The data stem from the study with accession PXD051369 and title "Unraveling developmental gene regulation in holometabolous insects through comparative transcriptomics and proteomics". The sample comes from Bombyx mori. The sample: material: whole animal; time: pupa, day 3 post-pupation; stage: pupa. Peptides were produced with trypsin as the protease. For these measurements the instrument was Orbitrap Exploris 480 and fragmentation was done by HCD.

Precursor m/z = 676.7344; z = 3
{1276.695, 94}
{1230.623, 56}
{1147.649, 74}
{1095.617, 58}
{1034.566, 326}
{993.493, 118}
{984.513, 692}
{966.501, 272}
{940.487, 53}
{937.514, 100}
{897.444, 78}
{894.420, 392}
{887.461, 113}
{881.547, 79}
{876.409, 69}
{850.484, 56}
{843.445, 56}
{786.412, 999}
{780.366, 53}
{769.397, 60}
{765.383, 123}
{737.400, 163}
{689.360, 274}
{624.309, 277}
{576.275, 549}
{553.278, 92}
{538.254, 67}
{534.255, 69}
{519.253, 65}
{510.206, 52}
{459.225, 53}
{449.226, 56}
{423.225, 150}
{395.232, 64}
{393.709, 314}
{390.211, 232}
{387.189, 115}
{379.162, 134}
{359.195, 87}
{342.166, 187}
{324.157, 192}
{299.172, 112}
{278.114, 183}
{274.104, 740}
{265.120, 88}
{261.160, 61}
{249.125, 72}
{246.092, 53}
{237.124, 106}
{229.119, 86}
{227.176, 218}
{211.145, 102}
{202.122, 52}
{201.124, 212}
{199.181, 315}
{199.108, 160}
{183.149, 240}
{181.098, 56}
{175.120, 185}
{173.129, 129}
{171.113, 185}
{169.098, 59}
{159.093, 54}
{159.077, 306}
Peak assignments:
  175.120 y1
  553.278 y4
  624.309 y5
  737.400 y6
  850.484 y7
  937.514 y8
  1034.566 y9
  1147.649 y10
  1276.695 y11
  227.176 b2
  881.547 b8
  199.181 a2
Peptide call: IIVAQVKELPSLIAQSYR (prob. 99%)
PTMs: none
Elemental formula: C93H158N24O26
Precursor error: +1.7 ppm
Matched intensity: 18%
Bond coverage: 10 of 17
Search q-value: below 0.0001
Neutral mass: 2027.181 Da
Probably mixed in: SADLFTYNMPTPLGEGGTR/3 at m/z 676.32, with b2 159.077, b3 274.104, b4 387.189, y4 390.211, y5 519.253, b5 534.255, y6 576.275, y7 689.360, y8 786.412, y9 887.461, y10 984.513